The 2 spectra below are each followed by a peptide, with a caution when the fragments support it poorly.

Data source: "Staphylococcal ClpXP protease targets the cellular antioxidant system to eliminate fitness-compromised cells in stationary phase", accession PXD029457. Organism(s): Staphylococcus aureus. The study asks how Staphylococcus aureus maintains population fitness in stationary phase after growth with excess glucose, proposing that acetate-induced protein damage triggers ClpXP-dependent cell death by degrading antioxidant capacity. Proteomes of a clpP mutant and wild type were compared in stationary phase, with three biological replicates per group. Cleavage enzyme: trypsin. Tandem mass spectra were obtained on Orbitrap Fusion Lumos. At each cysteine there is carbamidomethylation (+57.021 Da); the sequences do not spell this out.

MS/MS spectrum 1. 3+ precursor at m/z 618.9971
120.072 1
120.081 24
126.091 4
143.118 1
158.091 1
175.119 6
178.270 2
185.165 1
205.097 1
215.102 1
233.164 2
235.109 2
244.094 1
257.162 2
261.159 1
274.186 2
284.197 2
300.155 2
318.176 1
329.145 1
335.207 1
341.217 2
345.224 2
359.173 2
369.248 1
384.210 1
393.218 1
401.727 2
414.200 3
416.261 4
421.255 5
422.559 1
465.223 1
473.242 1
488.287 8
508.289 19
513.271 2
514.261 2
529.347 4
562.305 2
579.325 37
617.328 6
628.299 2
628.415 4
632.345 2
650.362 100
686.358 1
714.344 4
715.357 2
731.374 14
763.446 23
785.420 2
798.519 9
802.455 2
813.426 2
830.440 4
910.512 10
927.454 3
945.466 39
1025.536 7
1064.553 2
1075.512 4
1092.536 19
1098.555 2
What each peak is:
mz,ion
650.362,y6
945.466,b8
579.325,y5
120.081,imm F
763.446,y7
508.289,y4
1092.536,b9
731.374,b6
910.512,y8
488.287,b4
1025.536,y9
175.119,y1
617.328,b5
421.255,y3
714.344,b6-NH3
830.440,b7
1075.512,b9-NH3
126.091,imm K(ac)-NH3
927.454,b8-H2O
414.200,internal K(+42.01)EN
284.197,internal IK(+42.01)
257.162,y2-NH3
300.155,internal K(+42.01)E
235.109,internal SF
632.345,y6-H2O
233.164,internal FI-CO
513.271,y9++
562.305,y5-NH3
274.186,y2
341.217,internal GIK(+42.01)
215.102,internal VD
473.242,b8++
329.145,internal NVD
261.159,internal FI
205.097,b2
143.118,imm K(ac)
318.176,b3
158.091,y1-NH3
244.094,internal EN
First choice: FGIK(+42.01)ENVDFIAASFVR - more likely than not, 80%; else (+42.01)-FGIKENVDFIAASFVR - less likely, 5%
Too few site-determining ions to place the modification firmly.
Organism: Staphylococcus aureus

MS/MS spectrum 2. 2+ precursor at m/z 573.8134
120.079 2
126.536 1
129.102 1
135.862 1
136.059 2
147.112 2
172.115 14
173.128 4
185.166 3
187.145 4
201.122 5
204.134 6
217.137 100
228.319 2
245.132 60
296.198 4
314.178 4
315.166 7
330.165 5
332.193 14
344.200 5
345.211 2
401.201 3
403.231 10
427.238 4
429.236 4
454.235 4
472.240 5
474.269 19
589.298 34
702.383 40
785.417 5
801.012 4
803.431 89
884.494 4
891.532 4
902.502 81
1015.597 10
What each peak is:
mz,ion
217.137,a2
803.431,y8
902.502,y9
245.132,b2
702.383,y7
589.298,y6
474.269,y5
332.193,y3
403.231,y4
1015.597,y10
315.166,y3-NH3
204.134,y2
201.122,internal VT
344.200,b3
785.417,y8-H2O
330.165,internal TID
427.238,b4-H2O
884.494,y9-H2O
429.236,internal VTID
173.128,internal VT-CO
401.201,internal TIDA
147.112,y1
129.102,y1-H2O
First choice: MLVTIDAAQGK - almost certain, 99%
Modifications: none; Error: +0.7 ppm; Bond coverage: 10 of 10; Organism: Staphylococcus aureus; Termini: one end was not made by the enzyme; Stretches of unproven order: none